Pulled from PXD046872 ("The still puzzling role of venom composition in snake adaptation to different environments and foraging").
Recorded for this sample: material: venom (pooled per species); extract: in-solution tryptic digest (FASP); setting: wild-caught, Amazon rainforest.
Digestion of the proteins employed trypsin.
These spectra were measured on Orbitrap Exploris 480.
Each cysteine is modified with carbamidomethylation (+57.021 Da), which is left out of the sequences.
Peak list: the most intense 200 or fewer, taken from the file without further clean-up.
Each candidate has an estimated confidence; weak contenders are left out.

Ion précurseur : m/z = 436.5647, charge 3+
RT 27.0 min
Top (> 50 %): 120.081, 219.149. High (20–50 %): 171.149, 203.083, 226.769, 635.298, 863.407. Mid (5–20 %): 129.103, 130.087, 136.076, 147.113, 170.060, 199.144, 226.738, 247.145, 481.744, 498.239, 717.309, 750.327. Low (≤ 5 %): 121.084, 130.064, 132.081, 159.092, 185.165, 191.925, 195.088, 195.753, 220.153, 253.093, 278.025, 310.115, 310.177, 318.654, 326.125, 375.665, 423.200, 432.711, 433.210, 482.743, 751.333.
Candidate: FVVVLDHGMYK
ID confidence: firm, 99%
Chemical formula: C62H94N14O15S
Monoisotopic mass: 1306.6744 Da
Error: -1.6 ppm
Share of listed intensity explained: 76%
Cleavages seen: 8 of 10
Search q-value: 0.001
Measured neutral mass: 1306.672 Da
Cleavage: one end was not made by the enzyme
Residues whose order the peaks leave open: F1-V2, G8-M9
Ions assigned: 120.08 imm. F; 219.15 a2; 863.41 y7; 171.15 VV-CO internal; 635.30 y5; 750.33 y6; 199.14 VV internal; 147.11 y1; 247.15 b2; 129.10 y1-H2O; 130.09 y1-NH3; 136.08 imm. Y; 481.74 y8 2+; 498.24 y4; 253.09 DH internal; 423.20 y7-H2O 2+; 310.18 y2; 310.12 DHG internal; 375.67 y6 2+; 751.33 y6 isotope; 220.15 a2 isotope; 195.09 HG internal; 121.08 imm. F isotope